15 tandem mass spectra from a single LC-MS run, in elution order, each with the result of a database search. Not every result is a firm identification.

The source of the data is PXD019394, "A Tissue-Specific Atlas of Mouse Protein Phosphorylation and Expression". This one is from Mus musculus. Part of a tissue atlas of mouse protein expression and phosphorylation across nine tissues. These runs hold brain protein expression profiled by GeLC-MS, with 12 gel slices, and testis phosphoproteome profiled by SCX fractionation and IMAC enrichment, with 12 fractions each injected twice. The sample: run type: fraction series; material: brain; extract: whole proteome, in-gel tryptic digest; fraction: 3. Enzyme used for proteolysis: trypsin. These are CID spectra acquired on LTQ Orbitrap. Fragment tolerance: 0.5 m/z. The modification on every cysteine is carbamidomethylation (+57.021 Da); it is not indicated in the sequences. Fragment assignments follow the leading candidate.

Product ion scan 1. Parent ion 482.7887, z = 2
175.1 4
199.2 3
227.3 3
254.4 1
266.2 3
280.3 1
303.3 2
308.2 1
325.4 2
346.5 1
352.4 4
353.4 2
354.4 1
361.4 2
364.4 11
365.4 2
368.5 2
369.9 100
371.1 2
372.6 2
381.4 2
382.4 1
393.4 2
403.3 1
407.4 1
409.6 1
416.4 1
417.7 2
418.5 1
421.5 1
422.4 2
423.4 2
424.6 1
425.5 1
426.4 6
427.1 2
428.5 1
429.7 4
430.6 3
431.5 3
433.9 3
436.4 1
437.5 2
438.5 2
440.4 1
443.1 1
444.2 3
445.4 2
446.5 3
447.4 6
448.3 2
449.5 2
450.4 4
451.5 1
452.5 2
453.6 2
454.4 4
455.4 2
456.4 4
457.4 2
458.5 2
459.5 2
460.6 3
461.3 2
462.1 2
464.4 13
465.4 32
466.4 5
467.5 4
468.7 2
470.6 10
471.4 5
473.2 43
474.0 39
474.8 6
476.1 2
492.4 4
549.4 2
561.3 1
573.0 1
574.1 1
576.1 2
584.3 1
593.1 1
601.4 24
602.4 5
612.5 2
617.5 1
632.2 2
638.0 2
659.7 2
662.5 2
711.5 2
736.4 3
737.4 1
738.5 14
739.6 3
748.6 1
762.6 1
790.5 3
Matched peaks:
369.9  y6++
601.4  y5
738.5  y6
464.4  a4
364.4  b3
602.4  y5 iso1
175.1  y1
492.4  b4
790.5  b7
199.2  a2
739.6  y6 iso1
227.3  b2
303.3  y2
662.5  b6
365.4  b3 iso1
ID: LLHQGIQR
How sure: high

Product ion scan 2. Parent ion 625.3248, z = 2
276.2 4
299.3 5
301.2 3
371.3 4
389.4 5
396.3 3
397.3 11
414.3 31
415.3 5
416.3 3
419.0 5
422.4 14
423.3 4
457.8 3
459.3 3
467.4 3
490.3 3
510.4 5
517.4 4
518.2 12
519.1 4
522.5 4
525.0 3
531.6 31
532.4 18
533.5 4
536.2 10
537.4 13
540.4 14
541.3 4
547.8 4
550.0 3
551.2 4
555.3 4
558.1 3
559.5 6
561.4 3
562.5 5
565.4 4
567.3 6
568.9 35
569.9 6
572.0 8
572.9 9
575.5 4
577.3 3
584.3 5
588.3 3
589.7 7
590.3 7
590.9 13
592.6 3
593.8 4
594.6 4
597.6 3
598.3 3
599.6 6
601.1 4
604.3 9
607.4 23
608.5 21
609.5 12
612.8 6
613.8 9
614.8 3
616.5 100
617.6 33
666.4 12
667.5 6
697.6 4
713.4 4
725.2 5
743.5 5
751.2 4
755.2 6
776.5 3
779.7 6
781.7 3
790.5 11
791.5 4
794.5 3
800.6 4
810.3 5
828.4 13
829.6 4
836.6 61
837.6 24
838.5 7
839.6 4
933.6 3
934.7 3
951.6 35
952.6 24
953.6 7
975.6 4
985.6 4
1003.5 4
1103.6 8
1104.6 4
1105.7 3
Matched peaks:
616.5  precursor-H2O++
836.6  y7
951.6  y8
568.9  y10++
414.3  b4
837.6  y7 iso1
952.6  y8 iso1
540.4  y9++
422.4  y3
537.4  y4
828.4  b8
666.4  y5
397.3  b4-NH3
1103.6  b10
567.3  b6-NH3
667.5  y5 iso1
415.3  b4 iso1
584.3  b6
299.3  b3
829.6  b8 iso1
713.4  b7
1104.6  b10 iso1
423.3  y3 iso1
975.6  b9
933.6  y8-H2O
396.3  b4-H2O
ID: LGQN[Deamidated]GIEDFKK
How sure: high

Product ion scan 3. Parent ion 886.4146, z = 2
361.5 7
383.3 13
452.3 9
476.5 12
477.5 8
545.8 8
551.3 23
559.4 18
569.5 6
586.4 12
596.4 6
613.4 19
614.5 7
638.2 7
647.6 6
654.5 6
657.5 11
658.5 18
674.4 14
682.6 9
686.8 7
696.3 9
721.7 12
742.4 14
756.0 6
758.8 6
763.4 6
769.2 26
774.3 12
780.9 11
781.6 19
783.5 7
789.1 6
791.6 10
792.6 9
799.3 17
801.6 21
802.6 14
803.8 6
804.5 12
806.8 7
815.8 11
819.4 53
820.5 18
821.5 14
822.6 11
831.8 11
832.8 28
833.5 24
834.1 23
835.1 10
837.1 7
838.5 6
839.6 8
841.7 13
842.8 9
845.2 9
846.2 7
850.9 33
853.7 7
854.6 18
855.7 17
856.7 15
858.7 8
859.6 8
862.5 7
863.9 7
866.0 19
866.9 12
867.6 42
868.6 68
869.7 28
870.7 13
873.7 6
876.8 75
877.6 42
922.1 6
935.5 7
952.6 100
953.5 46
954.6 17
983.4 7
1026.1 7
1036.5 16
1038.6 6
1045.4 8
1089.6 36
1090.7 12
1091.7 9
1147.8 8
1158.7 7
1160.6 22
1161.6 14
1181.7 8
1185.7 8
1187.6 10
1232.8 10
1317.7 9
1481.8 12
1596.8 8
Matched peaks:
952.6  y8
876.8  precursor-H2O++
819.4  b8
953.5  y8 iso1
1089.6  y9
769.2  y14++
1160.6  y10
801.6  b8-H2O
613.4  y5
820.5  b8 iso1
742.4  y6
1161.6  y10 iso1
802.6  b8-H2O iso1
1481.8  b14
1090.7  y9 iso1
1596.8  b15
1158.7  b11
935.5  y8-NH3
614.5  y5 iso1
654.5  a7
596.4  y5-NH3
838.5  y7-NH3
ID: FSFGTAAHPIEHGEDR via the M+1 peak
How sure: high

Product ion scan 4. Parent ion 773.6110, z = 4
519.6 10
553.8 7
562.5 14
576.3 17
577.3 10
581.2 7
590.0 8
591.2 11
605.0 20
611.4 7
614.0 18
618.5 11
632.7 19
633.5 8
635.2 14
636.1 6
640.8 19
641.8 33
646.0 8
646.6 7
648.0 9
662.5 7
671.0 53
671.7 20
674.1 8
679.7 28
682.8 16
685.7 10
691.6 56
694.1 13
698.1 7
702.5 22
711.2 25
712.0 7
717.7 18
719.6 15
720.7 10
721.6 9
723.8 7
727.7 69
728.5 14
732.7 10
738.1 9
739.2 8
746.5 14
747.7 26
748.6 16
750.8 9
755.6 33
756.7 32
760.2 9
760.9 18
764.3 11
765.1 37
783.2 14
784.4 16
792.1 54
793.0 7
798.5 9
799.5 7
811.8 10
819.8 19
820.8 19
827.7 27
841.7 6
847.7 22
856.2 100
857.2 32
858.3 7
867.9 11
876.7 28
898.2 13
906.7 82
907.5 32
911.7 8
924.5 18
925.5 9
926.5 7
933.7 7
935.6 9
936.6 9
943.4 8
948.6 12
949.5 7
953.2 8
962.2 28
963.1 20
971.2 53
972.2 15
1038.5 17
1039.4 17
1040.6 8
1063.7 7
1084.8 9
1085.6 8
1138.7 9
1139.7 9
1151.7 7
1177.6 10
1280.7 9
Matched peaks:
856.2  y16++
906.7  y17++
691.6  b13++
792.1  y14++
971.2  y18++
671.0  y12++
755.6  b15++
876.7  b17++
827.7  y15++
640.8  b12++
924.5  b9 or b18-H2O++
1038.5  b10
576.3  b11++
1084.8  y20++
1280.7  b12
1151.7  b11
ID: AVDEHASDVNLETGAELNDQTVGIHEN[Deamidated]GR
How sure: medium

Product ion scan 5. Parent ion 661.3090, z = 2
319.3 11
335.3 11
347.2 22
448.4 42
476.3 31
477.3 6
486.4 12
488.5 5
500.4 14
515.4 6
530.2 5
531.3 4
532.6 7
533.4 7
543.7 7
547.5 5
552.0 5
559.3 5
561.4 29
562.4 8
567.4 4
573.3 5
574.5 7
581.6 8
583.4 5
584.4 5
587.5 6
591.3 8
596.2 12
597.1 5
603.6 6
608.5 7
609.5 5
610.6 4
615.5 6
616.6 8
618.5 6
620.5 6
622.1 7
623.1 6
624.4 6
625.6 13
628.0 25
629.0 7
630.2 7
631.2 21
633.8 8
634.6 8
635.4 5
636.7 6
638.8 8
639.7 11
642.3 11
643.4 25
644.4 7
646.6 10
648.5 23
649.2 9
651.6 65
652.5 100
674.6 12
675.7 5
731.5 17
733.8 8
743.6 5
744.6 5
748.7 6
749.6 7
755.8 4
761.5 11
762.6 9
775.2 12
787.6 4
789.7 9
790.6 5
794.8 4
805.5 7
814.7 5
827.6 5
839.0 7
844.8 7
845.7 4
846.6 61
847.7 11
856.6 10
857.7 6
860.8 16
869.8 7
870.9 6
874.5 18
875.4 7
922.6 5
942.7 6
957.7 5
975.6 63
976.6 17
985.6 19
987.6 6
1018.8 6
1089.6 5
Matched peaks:
652.5  precursor-H2O++
975.6  y8
846.6  y7
448.4  y3
476.3  b3
561.4  y4
347.2  b2
874.5  b7
976.6  y8 iso1
731.5  y6
674.6  y5
319.3  a2
761.5  b6
335.3  y2
847.7  y7 iso1
562.4  y4 iso1
581.6  y9++
591.3  b4
875.4  b7 iso1
987.6  b8
477.3  b3 iso1
957.7  y8-H2O
675.7  y5 iso1
573.3  b4-H2O
ID: CWEN[Deamidated]GIILCR
How sure: high

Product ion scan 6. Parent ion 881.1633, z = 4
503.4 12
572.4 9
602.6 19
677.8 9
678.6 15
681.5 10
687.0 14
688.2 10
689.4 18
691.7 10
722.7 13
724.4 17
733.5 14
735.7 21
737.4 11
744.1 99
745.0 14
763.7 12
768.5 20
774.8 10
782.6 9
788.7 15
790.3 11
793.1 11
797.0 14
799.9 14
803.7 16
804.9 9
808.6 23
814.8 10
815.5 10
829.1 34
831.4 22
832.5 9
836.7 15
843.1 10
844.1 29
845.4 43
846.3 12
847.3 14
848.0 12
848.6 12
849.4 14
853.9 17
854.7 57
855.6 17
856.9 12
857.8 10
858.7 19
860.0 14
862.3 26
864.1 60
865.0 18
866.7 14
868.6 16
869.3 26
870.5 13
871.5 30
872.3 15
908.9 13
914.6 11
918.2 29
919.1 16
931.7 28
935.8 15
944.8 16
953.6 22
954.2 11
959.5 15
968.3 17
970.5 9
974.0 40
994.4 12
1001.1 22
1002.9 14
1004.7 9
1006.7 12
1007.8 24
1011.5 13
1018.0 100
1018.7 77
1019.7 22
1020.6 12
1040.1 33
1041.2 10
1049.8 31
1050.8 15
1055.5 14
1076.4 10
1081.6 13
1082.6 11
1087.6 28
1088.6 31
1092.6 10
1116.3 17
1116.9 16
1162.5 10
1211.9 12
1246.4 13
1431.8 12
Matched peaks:
1018.0  b18++
744.1  y13++ or b20+++
864.1  b23+++
974.0  b26+++
1049.8  b28+++
918.2  b16++
844.1  y15++
931.7  y8
953.6  b17++
689.4  y6
1246.4  b22++
503.4  y4
ID: GGYHYYHNLETQAGGWAEPPDFVQNSVQLSR via the M+1 peak
How sure: medium
Other candidates: GGYHYYHN[Deamidated]LETQAGGWAEPPDFVQNSVQLSR (very low); GGYHYYHNLETQ[Deamidated]AGGWAEPPDFVQNSVQLSR (very low)

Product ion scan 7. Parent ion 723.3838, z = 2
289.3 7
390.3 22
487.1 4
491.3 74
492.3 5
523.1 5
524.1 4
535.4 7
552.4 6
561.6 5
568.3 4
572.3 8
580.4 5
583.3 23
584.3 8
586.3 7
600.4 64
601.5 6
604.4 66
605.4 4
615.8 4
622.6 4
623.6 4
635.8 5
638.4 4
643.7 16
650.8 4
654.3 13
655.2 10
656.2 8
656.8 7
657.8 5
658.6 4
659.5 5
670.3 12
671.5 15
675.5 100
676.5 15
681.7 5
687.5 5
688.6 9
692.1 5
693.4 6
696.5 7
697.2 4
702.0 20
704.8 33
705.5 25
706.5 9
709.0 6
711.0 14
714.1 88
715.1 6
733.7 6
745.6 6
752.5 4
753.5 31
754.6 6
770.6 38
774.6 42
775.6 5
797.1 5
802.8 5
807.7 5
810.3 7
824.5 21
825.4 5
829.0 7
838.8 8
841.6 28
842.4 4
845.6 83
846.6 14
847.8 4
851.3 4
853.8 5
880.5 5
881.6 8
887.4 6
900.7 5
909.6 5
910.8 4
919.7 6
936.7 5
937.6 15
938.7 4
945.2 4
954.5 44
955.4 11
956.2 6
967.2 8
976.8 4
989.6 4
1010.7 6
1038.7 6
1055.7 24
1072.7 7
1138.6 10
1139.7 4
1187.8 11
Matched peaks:
675.5  y6
714.1  precursor-H2O++
845.6  y8
491.3  y4
604.4  y5
600.4  b5
954.5  b9
774.6  y7
770.6  b7
841.6  b8
1055.7  b10
583.3  b5-NH3
390.3  y3
824.5  b8-NH3
671.5  b6
676.5  y6 iso1
937.6  b9-NH3
846.6  y8 iso1
1187.8  y11
955.4  b9 iso1
1138.6  b11-H2O
572.3  a5
584.3  b5-NH3 iso1
289.3  y2
1072.7  y10
1038.7  b10-NH3
601.5  b5 iso1
775.6  y7 iso1
492.3  y4 iso1
825.4  b8-NH3 iso1
842.4  b8 iso1
752.5  b7-H2O
605.4  y5 iso1
938.7  b9-NH3 iso1
ID: AWDNIAVALTTNR via the M+1 peak
How sure: high

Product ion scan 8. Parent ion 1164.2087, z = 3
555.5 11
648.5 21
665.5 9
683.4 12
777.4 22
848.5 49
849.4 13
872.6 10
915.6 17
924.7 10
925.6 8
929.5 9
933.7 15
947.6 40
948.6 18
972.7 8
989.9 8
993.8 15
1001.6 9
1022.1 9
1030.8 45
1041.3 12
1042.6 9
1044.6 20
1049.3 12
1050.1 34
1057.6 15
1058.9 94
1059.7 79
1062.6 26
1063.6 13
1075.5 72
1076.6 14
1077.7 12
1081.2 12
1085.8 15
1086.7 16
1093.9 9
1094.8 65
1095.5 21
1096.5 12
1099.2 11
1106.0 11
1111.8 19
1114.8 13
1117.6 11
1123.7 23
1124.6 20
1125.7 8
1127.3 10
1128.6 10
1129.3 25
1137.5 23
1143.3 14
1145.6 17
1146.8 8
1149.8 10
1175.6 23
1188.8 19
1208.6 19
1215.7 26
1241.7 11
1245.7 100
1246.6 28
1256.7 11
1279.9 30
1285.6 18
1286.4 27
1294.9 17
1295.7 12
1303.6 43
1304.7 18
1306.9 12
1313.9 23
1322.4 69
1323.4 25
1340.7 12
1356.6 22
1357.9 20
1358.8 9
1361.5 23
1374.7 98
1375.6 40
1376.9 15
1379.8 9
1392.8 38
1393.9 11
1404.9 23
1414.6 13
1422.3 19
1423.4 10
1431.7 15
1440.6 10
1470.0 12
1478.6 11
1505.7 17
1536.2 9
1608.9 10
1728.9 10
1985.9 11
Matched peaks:
1245.7  y11
1374.7  b14
1058.9  y19++
1075.5  y9
1322.4  b26++
1094.8  y20++
848.5  y7
1030.8  y18++
1303.6  b13
1375.6  b14 iso1
947.6  y8
1392.8  y12
1050.1  b21++
1279.9  y23++
1246.6  y11 iso1
1062.6  b11
1404.9  y25++
1123.7  b22++
1175.6  b12
1361.5  y24++
777.4  y6
648.5  y5
1357.9  b27++
1422.3  b28++
1188.8  y10
1208.6  b24++
948.6  y8 iso1
1304.7  b13 iso1
1505.7  y13
993.8  b20++
1431.7  b15
1057.6  y9-H2O
1076.6  y9 iso1
1114.8  b22-H2O++
849.4  y7 iso1
1063.6  b11 iso1
683.4  b8
1393.9  y12 iso1
1985.9  b20
1728.9  b18
1440.6  y26++
ID: DAGPN[Deamidated]GVASYELQAGPEAQELFGLQVAEDQEEK
How sure: medium

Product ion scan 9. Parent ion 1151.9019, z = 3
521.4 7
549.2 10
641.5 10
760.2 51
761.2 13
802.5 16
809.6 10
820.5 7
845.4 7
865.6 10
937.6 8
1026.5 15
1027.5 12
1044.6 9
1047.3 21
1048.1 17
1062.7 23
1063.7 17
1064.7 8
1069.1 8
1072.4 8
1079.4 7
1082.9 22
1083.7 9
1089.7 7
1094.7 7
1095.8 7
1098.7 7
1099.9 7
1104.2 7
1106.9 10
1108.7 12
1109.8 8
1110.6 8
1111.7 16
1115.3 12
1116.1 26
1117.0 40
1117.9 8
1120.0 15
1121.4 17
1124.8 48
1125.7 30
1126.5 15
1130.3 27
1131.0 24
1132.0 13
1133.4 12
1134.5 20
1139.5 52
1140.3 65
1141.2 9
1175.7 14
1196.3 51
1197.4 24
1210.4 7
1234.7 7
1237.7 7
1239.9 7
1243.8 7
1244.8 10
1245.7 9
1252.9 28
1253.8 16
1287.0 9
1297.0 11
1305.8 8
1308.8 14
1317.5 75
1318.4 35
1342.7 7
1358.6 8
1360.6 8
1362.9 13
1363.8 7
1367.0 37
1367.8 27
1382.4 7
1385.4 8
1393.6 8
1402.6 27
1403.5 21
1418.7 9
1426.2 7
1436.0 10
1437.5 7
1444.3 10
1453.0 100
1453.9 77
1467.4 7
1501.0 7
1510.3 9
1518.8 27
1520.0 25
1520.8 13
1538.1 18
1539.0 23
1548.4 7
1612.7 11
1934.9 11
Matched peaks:
1453.0  y28++
1317.5  y25++
1139.5  y22++
760.2  y22+++ or y15++
1196.3  y23++
1367.0  y26++
1252.9  y24++
1402.6  y27++
1518.8  y15
1520.0  y15 iso1
1062.7  b10
1082.9  y21++
1047.3  y20++
1538.1  y30++
1063.7  b10 iso1
1175.7  b11
1934.9  b18
549.2  b5
865.6  y8
641.5  y6
809.6  y16++
1044.6  b10-H2O
1360.6  b13
1243.8  y24-H2O++
1342.7  b13-H2O
820.5  b8
ID: CAM[Oxidation]GITAVEILNACDEAVPAAVDSLSHPAVNLK via the M+1 peak
How sure: fairly high

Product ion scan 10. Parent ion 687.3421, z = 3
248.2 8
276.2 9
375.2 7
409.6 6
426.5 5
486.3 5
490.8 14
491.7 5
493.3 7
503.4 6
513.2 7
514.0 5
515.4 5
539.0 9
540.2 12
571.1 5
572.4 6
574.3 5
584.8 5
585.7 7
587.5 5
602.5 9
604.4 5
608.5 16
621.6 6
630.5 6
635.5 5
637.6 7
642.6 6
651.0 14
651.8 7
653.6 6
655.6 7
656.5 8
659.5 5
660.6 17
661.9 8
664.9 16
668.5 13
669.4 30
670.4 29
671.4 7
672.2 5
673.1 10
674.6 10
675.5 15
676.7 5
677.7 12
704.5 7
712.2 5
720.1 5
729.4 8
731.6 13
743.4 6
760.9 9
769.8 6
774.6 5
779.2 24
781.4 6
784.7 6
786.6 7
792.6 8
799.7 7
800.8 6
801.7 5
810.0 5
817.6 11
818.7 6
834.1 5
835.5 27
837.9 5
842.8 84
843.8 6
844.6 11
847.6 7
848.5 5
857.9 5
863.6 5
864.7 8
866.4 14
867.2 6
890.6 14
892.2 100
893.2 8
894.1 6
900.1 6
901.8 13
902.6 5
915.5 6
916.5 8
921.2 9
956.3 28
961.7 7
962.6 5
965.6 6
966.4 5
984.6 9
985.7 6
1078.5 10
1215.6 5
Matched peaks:
835.5  b15++
779.2  b14++
664.9  b12++
608.5  b11++
866.4  y15++
731.6  y6
844.6  y7
602.5  y5
503.4  y4
604.4  b5
1215.6  b11
ID: EVVEM[Oxidation]SPLENAIEVLENK via the M+1 peak
How sure: fairly high

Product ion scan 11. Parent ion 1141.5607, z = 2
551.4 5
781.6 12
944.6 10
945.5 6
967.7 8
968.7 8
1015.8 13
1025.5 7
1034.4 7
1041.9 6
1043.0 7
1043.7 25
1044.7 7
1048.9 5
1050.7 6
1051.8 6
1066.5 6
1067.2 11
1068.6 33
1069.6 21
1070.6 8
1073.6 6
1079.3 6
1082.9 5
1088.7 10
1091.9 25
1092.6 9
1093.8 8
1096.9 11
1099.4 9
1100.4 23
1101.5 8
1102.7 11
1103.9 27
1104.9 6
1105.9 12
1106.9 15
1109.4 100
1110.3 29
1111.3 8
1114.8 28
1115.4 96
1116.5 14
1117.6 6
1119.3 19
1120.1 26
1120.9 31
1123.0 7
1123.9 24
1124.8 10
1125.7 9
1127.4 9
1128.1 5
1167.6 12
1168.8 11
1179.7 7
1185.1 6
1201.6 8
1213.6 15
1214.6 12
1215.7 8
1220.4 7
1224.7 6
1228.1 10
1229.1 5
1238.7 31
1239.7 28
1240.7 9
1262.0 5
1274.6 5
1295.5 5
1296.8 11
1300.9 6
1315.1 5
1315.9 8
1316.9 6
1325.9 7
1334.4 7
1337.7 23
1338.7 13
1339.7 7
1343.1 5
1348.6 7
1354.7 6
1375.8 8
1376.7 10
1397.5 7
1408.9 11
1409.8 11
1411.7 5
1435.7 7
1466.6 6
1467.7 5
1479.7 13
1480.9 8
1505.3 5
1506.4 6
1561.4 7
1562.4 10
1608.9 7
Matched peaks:
1068.6  y9
1238.7  y11
1239.7  y11 iso1
1337.7  y12
1069.6  y9 iso1
1213.6  b13
1479.7  y14
1338.7  y12 iso1
1214.6  b13 iso1
1167.6  y10
781.6  y7
1409.8  y13 iso1
1296.8  b14-H2O
1408.9  y13
1168.8  y10 iso1
944.6  b10
967.7  y8
1480.9  y14 iso1
1043.0  y20++
1608.9  y15
1025.5  b11-H2O
1050.7  y9-H2O
945.5  b10 iso1
551.4  y5
ID: VPM[Oxidation]GSGQEAAVAVTWTEIFSGK via the M+1 peak
How sure: high

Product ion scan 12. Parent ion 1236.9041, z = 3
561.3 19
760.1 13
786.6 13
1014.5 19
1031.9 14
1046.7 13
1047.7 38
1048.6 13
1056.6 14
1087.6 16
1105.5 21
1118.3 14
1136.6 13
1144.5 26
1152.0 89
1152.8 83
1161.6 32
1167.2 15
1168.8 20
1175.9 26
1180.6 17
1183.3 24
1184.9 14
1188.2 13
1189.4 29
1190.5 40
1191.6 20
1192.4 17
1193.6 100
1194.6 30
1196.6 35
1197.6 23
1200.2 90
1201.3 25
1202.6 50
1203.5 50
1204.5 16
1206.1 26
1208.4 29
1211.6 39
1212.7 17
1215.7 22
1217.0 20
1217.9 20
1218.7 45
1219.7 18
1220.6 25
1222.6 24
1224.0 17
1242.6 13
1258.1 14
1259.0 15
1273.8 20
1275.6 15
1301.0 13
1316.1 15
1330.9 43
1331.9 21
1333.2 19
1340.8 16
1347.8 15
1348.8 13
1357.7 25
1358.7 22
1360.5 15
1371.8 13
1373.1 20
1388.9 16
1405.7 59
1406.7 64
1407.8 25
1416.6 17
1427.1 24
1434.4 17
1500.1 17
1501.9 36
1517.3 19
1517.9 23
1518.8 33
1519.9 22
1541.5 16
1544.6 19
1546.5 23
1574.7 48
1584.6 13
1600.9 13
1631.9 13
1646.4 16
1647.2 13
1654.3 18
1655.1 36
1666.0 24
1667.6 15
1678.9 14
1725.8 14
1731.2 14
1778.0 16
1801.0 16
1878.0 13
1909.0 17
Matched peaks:
1152.0  y19++
1406.7  b11 iso1
1405.7  b11
1330.9  y22++
1047.7  b8
1161.6  b9
1175.9  b19++
1357.7  y11
1517.9  y12
1358.7  y11 iso1
1273.8  y21++
561.3  y4
1517.3  b25++
1778.0  y14
1801.0  b15
1360.5  b23++
1667.6  y27++
1048.6  b8 iso1
ID: FPEKDWEDNPFPQGIELFCQPSGWQLCPER via the M+2 peak
How sure: very low
Other candidates: FPEKDWEDNPFPQGIELFCQPSGWQ[Deamidated]LCPER via the M+1 peak (very low); FPEKDWEDNPFPQGIELFCQ[Deamidated]PSGWQLCPER via the M+1 peak (very low); FPEKDWEDNPFPQ[Deamidated]GIELFCQPSGWQLCPER via the M+1 peak (very low)

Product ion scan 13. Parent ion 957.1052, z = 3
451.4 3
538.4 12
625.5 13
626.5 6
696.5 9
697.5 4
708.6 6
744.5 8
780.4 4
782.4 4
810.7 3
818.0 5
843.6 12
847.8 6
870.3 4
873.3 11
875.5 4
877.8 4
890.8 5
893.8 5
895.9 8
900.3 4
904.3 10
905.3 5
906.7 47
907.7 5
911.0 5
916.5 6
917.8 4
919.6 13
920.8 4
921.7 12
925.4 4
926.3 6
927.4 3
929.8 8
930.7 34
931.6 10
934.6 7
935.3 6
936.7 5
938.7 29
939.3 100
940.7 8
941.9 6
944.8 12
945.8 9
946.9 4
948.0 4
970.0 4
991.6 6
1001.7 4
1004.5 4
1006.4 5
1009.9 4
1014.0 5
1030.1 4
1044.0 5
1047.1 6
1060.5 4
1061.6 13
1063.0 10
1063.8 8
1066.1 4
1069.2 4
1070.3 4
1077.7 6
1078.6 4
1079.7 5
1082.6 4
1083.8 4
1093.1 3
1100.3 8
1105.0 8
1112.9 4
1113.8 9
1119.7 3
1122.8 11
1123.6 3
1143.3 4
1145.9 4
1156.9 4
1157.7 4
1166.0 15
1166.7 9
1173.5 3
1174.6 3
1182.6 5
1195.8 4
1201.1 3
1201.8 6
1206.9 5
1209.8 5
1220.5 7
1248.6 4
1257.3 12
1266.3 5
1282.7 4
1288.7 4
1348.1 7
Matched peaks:
930.7  y8
1061.6  y9
625.5  y5
843.6  y7
538.4  y4
931.6  y8 iso1
696.5  y6
1166.7  b24++
744.5  b8
626.5  y5 iso1
1288.7  y12
1060.5  b11
1248.6  b13
697.5  y6 iso1
451.4  y3
ID: ASSPNSTVSNN[Deamidated]STEGFGGIMSFASSLYR
How sure: low
Other candidates: ASSPNSTVSNNSTEGFGGIMSFASSLYR via the M+1 peak (very low); ASSPNSTVSN[Deamidated]NSTEGFGGIMSFASSLYR (very low)

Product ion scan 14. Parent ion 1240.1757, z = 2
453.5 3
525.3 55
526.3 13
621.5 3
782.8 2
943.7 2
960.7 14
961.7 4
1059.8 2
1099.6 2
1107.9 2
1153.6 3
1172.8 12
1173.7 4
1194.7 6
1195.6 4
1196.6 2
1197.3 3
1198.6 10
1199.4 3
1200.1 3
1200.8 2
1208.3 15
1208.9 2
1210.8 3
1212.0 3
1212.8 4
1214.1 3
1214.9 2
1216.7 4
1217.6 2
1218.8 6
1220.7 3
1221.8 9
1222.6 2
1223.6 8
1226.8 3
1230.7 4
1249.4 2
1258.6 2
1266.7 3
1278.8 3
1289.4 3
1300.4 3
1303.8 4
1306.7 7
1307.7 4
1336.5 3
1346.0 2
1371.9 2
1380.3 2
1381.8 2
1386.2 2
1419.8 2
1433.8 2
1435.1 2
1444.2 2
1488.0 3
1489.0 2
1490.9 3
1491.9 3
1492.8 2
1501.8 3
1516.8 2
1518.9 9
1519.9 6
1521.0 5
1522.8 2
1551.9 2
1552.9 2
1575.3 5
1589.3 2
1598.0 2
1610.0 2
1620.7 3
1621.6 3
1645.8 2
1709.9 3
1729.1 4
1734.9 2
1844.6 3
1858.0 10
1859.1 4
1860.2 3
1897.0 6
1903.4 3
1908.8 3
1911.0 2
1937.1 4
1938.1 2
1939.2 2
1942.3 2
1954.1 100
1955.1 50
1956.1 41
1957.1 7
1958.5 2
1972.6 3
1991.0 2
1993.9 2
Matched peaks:
1954.1  y16
525.3  b5
1955.1  y16 iso1
960.7  y8
526.3  b5 iso1
1172.8  y10
1858.0  b16
1518.9  b13
1306.7  b11
1519.9  b13 iso1
1937.1  y16-NH3
1729.1  b15
961.7  y8 iso1
1859.1  b16 iso1
1307.7  b11 iso1
1173.7  y10 iso1
1490.9  a13
1501.8  b13-NH3
621.5  y5
1419.8  b12
1059.8  y9
1938.1  y16-NH3 iso1
943.7  y8-NH3
ID: GVRPDPLQQWELVPIEVFEAR via the M+1 peak
How sure: fairly high

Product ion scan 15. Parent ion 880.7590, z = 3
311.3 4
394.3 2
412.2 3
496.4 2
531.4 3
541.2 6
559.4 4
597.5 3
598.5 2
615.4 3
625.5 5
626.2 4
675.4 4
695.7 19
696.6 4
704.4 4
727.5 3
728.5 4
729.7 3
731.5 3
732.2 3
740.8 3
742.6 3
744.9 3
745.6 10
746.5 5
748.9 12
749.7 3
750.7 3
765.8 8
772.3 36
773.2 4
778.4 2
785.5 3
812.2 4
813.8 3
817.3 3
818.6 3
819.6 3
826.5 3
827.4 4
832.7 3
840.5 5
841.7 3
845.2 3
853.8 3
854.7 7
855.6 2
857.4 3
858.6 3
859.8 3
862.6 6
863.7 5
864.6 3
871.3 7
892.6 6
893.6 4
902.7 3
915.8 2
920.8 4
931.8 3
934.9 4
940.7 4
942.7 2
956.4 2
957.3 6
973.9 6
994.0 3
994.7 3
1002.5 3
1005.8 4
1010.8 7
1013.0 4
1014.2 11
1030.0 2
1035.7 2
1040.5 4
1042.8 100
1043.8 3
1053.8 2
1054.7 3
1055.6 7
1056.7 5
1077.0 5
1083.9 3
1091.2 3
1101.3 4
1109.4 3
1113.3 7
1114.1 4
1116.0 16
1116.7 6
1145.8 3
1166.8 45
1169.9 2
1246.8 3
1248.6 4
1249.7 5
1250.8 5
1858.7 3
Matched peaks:
772.3  b13-H2O++
745.6  y7
1113.3  y18++
892.6  y8
746.5  y7 iso1
559.4  y5
727.5  y7-H2O
615.4  b6
1169.9  y19++
ID: SDVITVLEQQDM[Oxidation]WWFGEVQGQK via the M+1 peak
How sure: low